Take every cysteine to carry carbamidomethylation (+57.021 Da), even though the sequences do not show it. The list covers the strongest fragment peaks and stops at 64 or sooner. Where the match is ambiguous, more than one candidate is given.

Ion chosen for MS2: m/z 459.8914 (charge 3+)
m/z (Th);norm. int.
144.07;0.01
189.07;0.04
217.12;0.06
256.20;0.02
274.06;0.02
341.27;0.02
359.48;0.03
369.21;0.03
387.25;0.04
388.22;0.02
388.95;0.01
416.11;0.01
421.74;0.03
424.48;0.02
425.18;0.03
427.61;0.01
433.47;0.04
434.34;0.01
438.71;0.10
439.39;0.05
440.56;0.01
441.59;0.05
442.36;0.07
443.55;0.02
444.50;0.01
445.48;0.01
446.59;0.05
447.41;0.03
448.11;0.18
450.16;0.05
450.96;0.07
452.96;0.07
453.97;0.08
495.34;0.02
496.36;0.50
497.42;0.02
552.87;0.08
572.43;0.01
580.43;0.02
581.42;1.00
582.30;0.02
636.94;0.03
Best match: DTGLSENEQTKR
Conf.: 90%
Mods: none | Mass error: -0.6 ppm | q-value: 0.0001 | Measured neutral mass: 1376.652 Da | Order not fixed by the main ion series: D1-T2, E6-R12
Fragment matches: y7++ at 452.96, y8++ at 496.36, y9++ at 552.87, y10++ at 581.42, b2 at 217.12, a2 at 189.07, p-H2O+++ at 453.97

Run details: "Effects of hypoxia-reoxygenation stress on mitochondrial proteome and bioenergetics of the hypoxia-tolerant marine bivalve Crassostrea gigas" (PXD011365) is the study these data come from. Species: Magallana gigas. Sample details: material: gill mitochondria; extract: phosphoprotein-enriched mitochondrial proteins. Enzyme used for proteolysis: trypsin. Fragment tolerance: 0.5 m/z.